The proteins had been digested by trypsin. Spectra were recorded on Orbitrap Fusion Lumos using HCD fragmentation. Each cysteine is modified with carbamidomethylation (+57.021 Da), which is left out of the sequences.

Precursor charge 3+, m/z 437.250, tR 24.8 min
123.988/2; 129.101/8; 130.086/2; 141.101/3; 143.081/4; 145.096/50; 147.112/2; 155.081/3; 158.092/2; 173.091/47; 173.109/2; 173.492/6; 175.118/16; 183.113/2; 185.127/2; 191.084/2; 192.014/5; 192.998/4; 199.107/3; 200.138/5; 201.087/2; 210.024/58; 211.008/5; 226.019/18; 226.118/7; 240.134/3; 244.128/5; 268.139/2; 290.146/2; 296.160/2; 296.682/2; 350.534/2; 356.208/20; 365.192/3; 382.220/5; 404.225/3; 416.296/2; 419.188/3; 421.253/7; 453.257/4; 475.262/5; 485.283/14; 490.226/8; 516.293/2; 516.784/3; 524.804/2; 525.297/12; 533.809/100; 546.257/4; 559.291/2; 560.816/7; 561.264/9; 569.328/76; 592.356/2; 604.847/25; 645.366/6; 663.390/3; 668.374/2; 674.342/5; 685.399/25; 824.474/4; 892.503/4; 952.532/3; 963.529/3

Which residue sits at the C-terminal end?
R = arginine.

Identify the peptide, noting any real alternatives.
TAAPQRPIATQR, 99%

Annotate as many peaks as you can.
y1 at 175.118, y3 at 404.225, y4 at 475.262, y6 at 685.399, y7²⁺ at 421.253, y8²⁺ at 485.283, y9²⁺ at 533.809, y9³⁺ at 356.208, y10²⁺ at 569.328, y11²⁺ at 604.847, b2 at 173.091, b3 at 244.128, y1-NH3 at 158.092, y6-NH3 at 668.374, y7-NH3 at 824.474, y8-NH3 at 952.532, y9-H2O²⁺ at 524.804, y9-NH3²⁺ at 525.297, y10-NH3²⁺ at 560.816, b2-H2O at 155.081, b3-H2O at 226.118, a2 at 145.096, AA internal at 143.081, IA internal at 185.127, AAP internal at 240.134, PQR internal at 382.220, APQR internal at 453.257, PQRPI internal at 592.356, PQRPIA internal at 663.390